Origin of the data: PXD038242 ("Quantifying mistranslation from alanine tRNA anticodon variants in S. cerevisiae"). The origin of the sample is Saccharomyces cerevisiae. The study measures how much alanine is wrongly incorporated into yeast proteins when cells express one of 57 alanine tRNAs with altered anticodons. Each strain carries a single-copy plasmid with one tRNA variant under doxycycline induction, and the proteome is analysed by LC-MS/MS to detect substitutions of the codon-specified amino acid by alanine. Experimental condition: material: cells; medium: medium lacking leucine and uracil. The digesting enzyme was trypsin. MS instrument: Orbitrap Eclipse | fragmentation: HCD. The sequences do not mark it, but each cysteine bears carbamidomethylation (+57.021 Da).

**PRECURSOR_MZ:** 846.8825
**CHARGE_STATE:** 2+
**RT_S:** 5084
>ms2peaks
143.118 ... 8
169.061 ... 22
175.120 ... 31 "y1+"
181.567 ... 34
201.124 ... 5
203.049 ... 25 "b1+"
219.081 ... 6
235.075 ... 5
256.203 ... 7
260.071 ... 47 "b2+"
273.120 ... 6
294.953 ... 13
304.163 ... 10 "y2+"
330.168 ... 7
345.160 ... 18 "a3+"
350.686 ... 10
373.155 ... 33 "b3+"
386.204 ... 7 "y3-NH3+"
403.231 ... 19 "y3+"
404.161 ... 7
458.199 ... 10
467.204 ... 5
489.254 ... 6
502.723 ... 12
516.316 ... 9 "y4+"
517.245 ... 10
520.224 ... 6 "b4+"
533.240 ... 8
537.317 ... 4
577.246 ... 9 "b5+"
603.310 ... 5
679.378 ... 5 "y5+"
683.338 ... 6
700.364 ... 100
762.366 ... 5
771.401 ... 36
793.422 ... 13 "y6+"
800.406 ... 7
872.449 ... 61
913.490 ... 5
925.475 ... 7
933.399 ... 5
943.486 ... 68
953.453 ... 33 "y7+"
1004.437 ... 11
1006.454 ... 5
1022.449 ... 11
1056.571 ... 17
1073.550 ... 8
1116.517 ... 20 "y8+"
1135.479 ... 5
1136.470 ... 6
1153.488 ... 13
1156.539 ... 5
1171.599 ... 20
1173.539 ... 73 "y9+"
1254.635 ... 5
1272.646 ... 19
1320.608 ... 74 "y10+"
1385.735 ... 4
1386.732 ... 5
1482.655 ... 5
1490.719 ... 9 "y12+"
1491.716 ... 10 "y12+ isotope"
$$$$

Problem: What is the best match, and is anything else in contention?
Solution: [Acetyl]-CGIFGYCNYLVER
Posterior probability: 99%

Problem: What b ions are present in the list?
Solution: b1, b2, b3, b4 and b5.

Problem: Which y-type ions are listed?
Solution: y1, y2, y3, y4, y5, y6, y7, y8, y9, y10 and y12.

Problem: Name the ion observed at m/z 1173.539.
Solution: You are looking at y9+ at m/z 1173.539, which corresponds to the last 9 residues (GYCNYLVER), charge 1+.